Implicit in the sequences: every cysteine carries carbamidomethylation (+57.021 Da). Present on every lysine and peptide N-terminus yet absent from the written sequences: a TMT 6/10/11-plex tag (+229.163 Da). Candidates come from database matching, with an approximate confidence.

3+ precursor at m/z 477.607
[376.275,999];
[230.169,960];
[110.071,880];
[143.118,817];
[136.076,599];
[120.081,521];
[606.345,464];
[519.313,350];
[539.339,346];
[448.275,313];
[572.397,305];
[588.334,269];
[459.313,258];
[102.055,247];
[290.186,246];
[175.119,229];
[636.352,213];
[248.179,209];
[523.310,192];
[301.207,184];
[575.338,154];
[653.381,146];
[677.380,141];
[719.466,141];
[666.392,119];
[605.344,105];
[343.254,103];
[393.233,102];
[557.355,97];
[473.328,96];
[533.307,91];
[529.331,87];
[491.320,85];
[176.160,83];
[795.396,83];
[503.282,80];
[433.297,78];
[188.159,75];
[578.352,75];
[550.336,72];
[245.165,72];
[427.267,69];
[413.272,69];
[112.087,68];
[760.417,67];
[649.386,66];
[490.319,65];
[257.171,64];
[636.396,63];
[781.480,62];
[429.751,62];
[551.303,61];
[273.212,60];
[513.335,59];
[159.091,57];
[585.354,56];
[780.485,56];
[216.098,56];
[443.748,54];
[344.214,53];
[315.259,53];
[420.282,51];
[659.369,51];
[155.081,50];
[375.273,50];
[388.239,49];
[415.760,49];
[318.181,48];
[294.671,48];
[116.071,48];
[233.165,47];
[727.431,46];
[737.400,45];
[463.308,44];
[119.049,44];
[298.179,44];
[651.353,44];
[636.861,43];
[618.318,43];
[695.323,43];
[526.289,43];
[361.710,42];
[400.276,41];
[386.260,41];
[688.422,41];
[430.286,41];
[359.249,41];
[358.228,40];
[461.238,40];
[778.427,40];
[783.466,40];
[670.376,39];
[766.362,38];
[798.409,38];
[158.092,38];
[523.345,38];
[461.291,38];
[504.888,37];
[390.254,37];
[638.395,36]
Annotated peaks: 376.28 y(1) +K | 539.34 y(2) +Y | 653.38 y(3) +N | 301.21 b(1) +A | 448.28 b(2) +F | 519.31 b(3) +A | 606.35 b(4) +S | 677.38 b(5) +A | 778.43 b(6) +T | 359.25 y(1)-NH3 | 636.35 y(3)-NH3 | 737.40 y(4)-NH3 | 588.33 b(4)-H2O | 659.37 b(5)-H2O | 760.42 b(6)-H2O | 273.21 a(1) | 420.28 a(2) | 491.32 a(3) | 578.35 a(4) | 649.39 a(5) | 120.08 immonium F | 136.08 immonium Y | 230.17 whole tag
Candidates, best first:
  AFASATNYK (prob. 99%)
Mods: only the fixed ones | Molecular formula: C60[13C]8H105N13[15N]2O18 | Calculated monoisotopic mass: 1429.7971 Da | Matched intensity: 45% | Cleavages seen: 8 of 8 | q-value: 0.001 | From protein: Zinc finger protein 143 (ZNF143, P52747)

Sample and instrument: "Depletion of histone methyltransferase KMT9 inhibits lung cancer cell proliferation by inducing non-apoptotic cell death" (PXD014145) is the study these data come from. Source organism: Homo sapiens. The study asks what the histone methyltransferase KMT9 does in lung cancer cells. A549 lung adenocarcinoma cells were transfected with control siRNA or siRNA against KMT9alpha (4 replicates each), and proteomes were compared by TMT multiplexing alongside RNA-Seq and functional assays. The sample: strain: A549; material: cells; time: 3 days after transfection; medium: DMEM with 10% fetal calf serum; mixed conditions: siControl and siKMT9alpha knock-down, 4 replicates each. The proteins had been digested by trypsin. Mass spectrometer: Q Exactive. Fragmentation method: HCD.